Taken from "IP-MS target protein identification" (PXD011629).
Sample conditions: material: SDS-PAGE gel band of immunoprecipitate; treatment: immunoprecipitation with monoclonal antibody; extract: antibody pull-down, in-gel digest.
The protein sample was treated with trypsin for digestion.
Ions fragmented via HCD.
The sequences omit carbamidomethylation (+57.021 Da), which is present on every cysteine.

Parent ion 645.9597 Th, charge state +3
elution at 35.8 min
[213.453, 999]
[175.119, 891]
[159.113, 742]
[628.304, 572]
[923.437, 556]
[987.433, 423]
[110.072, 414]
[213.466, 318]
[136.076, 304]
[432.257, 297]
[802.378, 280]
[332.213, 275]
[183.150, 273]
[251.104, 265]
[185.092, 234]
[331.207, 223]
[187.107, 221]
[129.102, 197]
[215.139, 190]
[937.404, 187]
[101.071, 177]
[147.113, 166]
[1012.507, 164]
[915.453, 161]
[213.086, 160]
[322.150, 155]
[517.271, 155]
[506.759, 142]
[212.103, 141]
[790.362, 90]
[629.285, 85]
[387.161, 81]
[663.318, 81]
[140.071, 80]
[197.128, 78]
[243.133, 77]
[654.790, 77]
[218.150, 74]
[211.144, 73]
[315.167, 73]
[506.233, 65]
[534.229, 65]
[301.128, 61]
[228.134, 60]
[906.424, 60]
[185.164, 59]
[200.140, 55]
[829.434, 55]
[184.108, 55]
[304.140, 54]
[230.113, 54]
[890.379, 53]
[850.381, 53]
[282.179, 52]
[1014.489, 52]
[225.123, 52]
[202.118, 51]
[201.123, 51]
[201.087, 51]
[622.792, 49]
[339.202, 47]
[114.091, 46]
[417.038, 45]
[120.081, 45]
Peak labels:
175.119 y1
322.150 y2
890.379 y7
987.433 y8
654.790 y11++
187.107 b2
315.167 b3
663.318 y6-CH4SO
923.437 y8-CH4SO
622.792 y11-CH4SO++
159.113 a2
534.229 int PDPSH
101.071 immonium Q
110.072 immonium H
120.081 immonium F
136.076 immonium Y
Best candidate: SVQTPDPSHPYGFSNM[+15.9949]R (prob. 0.90)
Elemental formula: C83H122N24O28S
Calculated mass: 1934.8581 Da
Organism: Homo sapiens
Observed mass: 1934.857 Da